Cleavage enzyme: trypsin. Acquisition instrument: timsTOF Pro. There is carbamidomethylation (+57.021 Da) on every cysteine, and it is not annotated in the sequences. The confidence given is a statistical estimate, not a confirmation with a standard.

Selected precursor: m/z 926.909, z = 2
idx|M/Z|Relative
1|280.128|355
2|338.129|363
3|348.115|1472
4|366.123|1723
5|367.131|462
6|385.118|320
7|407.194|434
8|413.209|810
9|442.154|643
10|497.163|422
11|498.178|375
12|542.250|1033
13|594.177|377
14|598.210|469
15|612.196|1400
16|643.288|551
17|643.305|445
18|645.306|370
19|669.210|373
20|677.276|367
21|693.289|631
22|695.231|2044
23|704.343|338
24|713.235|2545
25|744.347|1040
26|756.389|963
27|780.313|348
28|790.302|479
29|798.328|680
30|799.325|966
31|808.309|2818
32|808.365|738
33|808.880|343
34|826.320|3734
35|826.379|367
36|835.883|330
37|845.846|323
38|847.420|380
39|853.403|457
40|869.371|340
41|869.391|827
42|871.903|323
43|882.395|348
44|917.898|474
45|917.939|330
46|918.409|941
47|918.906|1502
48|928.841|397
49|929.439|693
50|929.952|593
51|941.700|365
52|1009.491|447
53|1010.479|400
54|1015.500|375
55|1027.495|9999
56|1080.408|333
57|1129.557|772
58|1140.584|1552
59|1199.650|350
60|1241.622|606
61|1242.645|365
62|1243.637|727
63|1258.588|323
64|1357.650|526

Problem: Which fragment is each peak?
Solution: [(413.209, "y(3) +EHK"), (542.250, "y(4) +E"), (1027.495, "y(9)"), (1140.584, "y(10) +L"), (1241.622, "y(11) +T"), (744.347, "y(13)^2+ +MD"), (869.391, "y(15)^2+ +SY"), (366.123, "b(3) +DSY"), (497.163, "b(4) +M"), (612.196, "b(5) +D"), (713.235, "b(6) +T"), (826.320, "b(7) +L"), (826.379, "y(7)-NH3"), (1009.491, "y(9)-H2O"), (348.115, "b(3)-H2O"), (594.177, "b(5)-H2O"), (695.231, "b(6)-H2O"), (808.309, "b(7)-H2O"), (338.129, "a(3)"), (798.328, "a(7)"), (917.898, "precursor-H2O^2+")]

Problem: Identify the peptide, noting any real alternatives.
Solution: DSYMDTLPSSLTEEHK 0.99